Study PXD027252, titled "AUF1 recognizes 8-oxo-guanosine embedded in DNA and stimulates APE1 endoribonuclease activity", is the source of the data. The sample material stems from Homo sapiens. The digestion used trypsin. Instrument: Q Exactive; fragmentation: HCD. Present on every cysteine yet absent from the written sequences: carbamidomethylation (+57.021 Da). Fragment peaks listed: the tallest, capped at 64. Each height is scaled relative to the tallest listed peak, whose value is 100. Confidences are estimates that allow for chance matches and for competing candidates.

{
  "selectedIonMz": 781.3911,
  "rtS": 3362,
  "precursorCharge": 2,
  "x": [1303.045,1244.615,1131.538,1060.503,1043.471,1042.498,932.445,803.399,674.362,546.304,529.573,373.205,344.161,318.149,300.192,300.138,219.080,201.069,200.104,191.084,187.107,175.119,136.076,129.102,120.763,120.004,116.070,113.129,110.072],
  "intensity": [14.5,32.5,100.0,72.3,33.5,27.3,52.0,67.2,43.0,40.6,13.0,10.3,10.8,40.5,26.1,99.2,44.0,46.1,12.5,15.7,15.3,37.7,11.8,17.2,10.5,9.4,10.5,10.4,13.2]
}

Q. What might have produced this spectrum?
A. MSVLAQEEQGGSAVR
Probability correct: 0.99
Other possibilities: none

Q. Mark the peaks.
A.
- y1, 175.12
- internal-SV, 187.11
- a2, 191.08
- internal-AQ, 200.10
- b2-H2O, 201.07
- b2, 219.08
- b3-H2O, 300.14
- internal-SVL, 300.19
- b3, 318.15
- y6, 546.30
- y7, 674.36
- y8, 803.40
- y9, 932.45
- y10-H2O, 1042.50
- y10-NH3, 1043.47
- y10, 1060.50
- y11, 1131.54
- y12, 1244.62

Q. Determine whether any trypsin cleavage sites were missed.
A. Zero missed sites.

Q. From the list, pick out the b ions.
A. b2 and b3.